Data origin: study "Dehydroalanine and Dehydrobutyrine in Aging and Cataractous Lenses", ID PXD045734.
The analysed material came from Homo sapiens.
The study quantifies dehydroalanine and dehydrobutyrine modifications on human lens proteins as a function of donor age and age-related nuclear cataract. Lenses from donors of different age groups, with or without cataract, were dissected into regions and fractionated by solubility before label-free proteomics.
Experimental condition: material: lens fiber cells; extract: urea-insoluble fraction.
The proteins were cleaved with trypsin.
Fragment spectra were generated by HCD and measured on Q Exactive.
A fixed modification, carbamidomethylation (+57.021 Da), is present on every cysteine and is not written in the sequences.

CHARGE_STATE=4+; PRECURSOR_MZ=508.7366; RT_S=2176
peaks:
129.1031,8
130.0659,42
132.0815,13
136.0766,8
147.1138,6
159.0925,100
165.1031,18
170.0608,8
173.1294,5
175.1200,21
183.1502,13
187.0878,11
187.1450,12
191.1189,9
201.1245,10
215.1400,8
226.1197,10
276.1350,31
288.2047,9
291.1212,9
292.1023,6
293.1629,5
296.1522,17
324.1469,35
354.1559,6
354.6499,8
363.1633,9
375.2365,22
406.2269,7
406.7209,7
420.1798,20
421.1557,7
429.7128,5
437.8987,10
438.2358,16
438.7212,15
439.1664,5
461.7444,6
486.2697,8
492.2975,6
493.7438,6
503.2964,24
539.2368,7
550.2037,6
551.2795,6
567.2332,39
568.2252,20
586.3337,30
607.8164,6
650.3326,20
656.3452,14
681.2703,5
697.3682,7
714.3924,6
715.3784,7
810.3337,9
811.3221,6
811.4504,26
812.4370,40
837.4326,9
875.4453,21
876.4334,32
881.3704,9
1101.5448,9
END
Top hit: HWNEWGAFQPQ[+0.9840]M[+15.9949]QSLR
Estimated probability: 80%
Alternatives: HWNEWGAFQ[+0.9840]PQM[+15.9949]QSLR, 15%
The peaks do not settle the modification site.
Protein's organism: Homo sapiens
Fragment ions, assuming the first: 159.0925 -> W immonium, 173.1294 -> int. SL-CO, 175.1200 -> y1, 201.1245 -> int. SL, 226.1197 -> int. QP, 276.1350 -> int. FQ, 288.2047 -> y2, 296.1522 -> a2, 324.1469 -> b2, 375.2365 -> y3, 406.7209 -> y7-CH4SO^2, 420.1798 -> b3-H2O, 429.7128 -> y7-H2O^2, 438.7212 -> y7^2, 486.2697 -> y4-NH3, 493.7438 -> y8-H2O^2, 503.2964 -> y4, 539.2368 -> a4, 550.2037 -> b4-NH3, 567.2332 -> b4, 586.3337 -> y5-CH4SO, 650.3326 -> y5, 715.3784 -> y6-CH4SO, 810.3337 -> b6, 876.4334 -> y7, 881.3704 -> b7